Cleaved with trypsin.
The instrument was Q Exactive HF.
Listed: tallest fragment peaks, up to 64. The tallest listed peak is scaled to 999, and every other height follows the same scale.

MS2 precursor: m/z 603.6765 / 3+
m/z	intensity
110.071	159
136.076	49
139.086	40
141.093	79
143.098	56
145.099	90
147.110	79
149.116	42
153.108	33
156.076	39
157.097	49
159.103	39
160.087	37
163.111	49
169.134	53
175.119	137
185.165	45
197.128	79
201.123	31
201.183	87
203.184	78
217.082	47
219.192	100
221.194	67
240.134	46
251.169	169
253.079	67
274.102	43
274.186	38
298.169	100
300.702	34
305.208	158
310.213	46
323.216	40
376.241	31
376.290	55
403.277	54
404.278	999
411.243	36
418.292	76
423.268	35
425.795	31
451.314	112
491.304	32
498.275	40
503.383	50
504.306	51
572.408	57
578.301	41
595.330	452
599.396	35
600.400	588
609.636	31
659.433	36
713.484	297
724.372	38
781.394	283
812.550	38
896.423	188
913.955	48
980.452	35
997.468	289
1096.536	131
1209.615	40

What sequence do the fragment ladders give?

Precursor neutral mass is 1808.008 Da (m/z 603.6765, charge state 3+).

y series, C-terminal residue first, counted from water plus a proton (19.018):
y1 175.119: +156.101 = R
y2 274.186: +99.067 = V
y3 411.243: +137.057 = H
y4 498.275: +87.032 = S
y5 595.330: +97.055 = P
y6 724.372: +129.042 = E
y7 781.394: +57.022 = G
y8 896.423: +115.029 = D
y9 997.468: +101.045 = T
y10 1096.536: +99.068 = V
y11 1209.615: +113.079 = L/I
How far from the last y ion to MH+? 599.40 = a gap, left open

Beginning at a proton (1.007), read the b ions from the N-terminus:
b1 404.278: +403.271 = V with the terminal +304.21
b3 600.400: +196.122 = a gap that could be P + V
b4 713.484: +113.084 = L/I
b5 812.550: +99.066 = V

These singly charged ions give only part of the sequence: [iTRAQ8plex]-V<196.122>LVTDGEPSHVR. L is written for L/I.

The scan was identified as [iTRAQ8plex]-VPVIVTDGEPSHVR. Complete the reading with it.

196.122 Da is PV, whose residues add up to 196.121.
Total: 1808.010 Da calculated, 1808.008 Da from the precursor.

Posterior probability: 0.99
What each peak is: immonium H = 110.071, int. PV-28 = 169.134, y1 = 175.119, int. PV = 197.128, int. VT = 201.123, int. TD = 217.082, int. TDG = 274.102, y2 = 274.186, y5^2+ = 298.169, int. PVI = 310.213, a1 = 376.290, b1 = 404.278, y3 = 411.243, y4 = 498.275, a3 = 572.408, y5-17 = 578.301, y5 = 595.330, b3 = 600.400, b4 = 713.484, y6 = 724.372, y7 = 781.394, b5 = 812.550, y8 = 896.423, y9-17 = 980.452, y9 = 997.468, y10 = 1096.536, y11 = 1209.615